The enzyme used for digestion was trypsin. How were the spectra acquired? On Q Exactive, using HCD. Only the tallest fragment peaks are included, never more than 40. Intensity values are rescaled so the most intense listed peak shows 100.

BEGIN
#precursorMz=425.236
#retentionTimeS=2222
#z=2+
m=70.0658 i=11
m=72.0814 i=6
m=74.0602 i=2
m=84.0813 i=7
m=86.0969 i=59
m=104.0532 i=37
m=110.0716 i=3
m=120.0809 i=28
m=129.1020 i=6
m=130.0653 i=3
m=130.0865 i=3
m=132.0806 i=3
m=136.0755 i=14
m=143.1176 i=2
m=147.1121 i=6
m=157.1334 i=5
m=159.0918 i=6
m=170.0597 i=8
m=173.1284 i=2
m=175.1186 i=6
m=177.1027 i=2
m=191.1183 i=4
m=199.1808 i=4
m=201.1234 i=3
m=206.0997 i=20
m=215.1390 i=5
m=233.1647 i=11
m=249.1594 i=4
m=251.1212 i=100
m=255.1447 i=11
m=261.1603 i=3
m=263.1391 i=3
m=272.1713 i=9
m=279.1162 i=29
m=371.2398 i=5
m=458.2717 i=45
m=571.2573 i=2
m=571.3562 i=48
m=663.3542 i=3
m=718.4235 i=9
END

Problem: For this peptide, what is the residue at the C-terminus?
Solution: That is arginine (R).

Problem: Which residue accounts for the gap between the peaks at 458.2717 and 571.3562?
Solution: The match is leucine or isoleucine (L/I): gap 113.0845, residue mass 113.0841.

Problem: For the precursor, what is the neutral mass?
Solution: 848.457 Da, calculated as (m/z − 1.00728) × 2.

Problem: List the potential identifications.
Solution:
- MFISVPR 99%

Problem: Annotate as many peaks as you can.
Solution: 251.1212 = a2, 86.0969 = Imm-L/I, 571.3562 = y5, 458.2717 = y4, 104.0532 = Imm-M, 279.1162 = b2, 120.0809 = Imm-F, 70.0658 = Imm-P, 233.1647 = int. FI-CO, 255.1447 = y2-NH3, 272.1713 = y2, 718.4235 = y6, 72.0814 = Imm-V, 175.1186 = y1, 371.2398 = y3, 201.1234 = int. IS, 261.1603 = int. FI, 173.1284 = int. IS-CO

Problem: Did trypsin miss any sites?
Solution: No.